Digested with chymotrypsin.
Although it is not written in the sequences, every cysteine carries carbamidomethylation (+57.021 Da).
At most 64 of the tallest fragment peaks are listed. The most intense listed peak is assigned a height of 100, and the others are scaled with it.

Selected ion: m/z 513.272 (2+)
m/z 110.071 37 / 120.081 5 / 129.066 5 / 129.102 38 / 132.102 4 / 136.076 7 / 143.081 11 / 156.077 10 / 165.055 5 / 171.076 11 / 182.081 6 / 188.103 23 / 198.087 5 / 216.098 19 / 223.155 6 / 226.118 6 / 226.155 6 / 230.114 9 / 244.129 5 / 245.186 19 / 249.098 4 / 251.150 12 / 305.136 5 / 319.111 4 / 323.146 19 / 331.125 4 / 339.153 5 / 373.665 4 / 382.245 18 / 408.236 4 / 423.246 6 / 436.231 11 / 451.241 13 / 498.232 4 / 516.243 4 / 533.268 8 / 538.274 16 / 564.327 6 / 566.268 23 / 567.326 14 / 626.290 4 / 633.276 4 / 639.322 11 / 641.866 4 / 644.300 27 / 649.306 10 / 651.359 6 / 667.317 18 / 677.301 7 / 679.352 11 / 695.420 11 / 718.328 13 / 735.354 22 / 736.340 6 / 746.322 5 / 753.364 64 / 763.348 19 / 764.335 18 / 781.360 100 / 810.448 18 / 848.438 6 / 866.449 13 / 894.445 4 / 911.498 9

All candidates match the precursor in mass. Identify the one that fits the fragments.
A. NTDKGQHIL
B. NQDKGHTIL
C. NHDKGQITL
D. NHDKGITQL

A

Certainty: near certain
Fragment ions: imm(H) (110.071), y1 (132.102), a2 (188.103), b2-H2O (198.087), b2 (216.098), int(HI-CO) (223.155), b4^2 (230.114), int(DK) (244.129), y2 (245.186), int(HI) (251.150), int(GQH) (323.146), b3 (331.125), y3 (382.245), int(GQHI) (436.231), int(KGQH) (451.241), b5-H2O (498.232), b5 (516.243), y5 (567.326), b6-H2O (626.290), b6 (644.300), y6 (695.420), a7 (753.364), b7-H2O (763.348), b7-NH3 (764.335), b7 (781.360), y7 (810.448), a8 (866.449), b8 (894.445), y8 (911.498)